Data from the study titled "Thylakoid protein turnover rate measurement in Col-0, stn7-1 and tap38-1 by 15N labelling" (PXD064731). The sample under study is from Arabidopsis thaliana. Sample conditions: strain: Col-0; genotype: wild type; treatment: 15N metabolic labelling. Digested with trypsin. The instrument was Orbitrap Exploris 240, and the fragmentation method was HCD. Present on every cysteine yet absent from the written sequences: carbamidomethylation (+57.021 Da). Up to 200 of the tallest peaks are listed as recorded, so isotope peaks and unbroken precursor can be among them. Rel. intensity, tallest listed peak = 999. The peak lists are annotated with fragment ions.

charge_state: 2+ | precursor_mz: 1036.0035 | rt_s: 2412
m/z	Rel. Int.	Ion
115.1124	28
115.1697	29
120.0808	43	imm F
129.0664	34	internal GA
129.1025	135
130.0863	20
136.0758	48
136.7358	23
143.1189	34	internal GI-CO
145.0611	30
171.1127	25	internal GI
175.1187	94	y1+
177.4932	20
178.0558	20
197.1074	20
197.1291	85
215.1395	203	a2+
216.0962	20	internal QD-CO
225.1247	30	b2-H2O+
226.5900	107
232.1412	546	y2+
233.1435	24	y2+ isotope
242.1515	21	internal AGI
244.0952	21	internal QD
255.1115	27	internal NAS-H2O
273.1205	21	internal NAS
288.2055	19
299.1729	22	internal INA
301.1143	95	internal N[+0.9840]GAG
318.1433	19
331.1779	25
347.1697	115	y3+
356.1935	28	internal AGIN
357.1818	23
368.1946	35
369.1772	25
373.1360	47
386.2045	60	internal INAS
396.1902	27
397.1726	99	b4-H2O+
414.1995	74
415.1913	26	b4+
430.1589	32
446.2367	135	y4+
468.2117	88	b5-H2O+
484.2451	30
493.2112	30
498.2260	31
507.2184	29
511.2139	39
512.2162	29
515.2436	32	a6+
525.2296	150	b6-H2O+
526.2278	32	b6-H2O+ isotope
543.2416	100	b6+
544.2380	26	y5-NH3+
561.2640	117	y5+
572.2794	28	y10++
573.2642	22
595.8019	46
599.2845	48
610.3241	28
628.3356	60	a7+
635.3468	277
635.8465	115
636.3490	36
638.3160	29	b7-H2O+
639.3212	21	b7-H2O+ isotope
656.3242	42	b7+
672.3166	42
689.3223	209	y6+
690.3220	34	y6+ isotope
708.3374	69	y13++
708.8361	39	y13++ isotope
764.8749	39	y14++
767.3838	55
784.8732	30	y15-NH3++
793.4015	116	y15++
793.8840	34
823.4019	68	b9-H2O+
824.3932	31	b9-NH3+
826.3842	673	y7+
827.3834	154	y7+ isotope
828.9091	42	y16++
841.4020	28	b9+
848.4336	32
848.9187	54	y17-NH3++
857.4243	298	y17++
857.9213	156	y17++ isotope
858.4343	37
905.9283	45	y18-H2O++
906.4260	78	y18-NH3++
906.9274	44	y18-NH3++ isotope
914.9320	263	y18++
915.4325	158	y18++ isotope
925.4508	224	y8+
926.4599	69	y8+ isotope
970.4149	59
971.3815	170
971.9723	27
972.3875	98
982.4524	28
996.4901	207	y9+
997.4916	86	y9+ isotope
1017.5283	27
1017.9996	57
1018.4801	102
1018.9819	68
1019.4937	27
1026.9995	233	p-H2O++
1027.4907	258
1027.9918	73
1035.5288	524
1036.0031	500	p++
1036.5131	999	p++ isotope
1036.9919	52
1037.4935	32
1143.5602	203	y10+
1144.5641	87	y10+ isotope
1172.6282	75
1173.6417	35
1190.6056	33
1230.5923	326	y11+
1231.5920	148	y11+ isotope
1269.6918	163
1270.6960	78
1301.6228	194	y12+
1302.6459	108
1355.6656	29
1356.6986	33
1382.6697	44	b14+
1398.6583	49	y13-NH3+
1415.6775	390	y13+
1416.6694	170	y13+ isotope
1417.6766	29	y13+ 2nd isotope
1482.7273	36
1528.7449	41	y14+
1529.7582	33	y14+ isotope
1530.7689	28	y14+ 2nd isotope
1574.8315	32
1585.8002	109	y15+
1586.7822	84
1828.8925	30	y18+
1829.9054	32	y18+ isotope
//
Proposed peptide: EIN[+0.9840]GAGINASFAVHQDVDGR
Estimated confidence: 0.98
PTMs: deamidation on N3; Formula: C87H135N27O32; Precursor error: +7.6 ppm; Explained intensity: 69%; Cleavages seen: 18 of 19; From protein: Ketol-acid reductoisomerase, chloroplastic (At3g58610, Q05758); Protein positions: 261-280; Measured neutral mass: 2069.992 Da